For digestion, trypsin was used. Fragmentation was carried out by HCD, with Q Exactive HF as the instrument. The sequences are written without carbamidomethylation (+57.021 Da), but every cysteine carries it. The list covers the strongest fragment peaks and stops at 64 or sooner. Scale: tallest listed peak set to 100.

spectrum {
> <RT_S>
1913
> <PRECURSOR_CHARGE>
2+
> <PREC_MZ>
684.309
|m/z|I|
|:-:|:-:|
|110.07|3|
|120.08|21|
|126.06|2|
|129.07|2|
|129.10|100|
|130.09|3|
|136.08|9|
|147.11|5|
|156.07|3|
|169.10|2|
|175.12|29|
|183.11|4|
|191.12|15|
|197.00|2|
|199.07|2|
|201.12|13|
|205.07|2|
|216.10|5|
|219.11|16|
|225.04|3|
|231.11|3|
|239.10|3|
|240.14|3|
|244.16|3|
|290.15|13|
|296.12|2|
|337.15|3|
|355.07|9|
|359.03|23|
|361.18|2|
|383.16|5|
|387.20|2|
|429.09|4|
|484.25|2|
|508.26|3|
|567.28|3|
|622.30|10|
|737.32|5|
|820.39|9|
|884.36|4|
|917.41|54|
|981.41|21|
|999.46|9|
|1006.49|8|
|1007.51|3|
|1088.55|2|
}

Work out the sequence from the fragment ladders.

The precursor, m/z 684.309 with charge state 2+, has neutral mass 1366.603 Da.

y ions: C-terminus first, starting mass water plus a proton (19.018):
y1 175.12: +156.10 = R
y2 290.15: +115.03 = D
y3 361.18: +71.03 = A
y4 508.26: +147.08 = F
y5 622.30: +114.04 = N
y6 737.32: +115.02 = D
y7 884.36: +147.04 = M(+15.99)
y8 981.41: +97.05 = P
Subtract the last y ion from the whole peptide (MH+): 386.20 = a gap, left open

b ions: N-terminus first, starting mass one proton (1.007):
b ion 387.20: +386.19 = a gap, left open
b ion 484.25: +97.05 = P

So far the sequence reads <386.19>PM[Oxidation]DNFADR, with masses in place of the unread parts.

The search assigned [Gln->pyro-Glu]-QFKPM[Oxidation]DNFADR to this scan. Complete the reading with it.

[Gln->pyro-Glu]-QFK weighs 386.195, for the gap of 386.19.
The peptide's calculated mass is 1366.598 Da.

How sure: secure, 99%
Labelled peaks: y1 = 175.12, y2 = 290.15, y3 = 361.18, y4 = 508.26, y5 = 622.30, y6 = 737.32, y7 = 884.36, y8 = 981.41, b3 = 387.20, b4 = 484.25, y8-CH4SO = 917.41, a2 = 231.11, immonium F = 120.08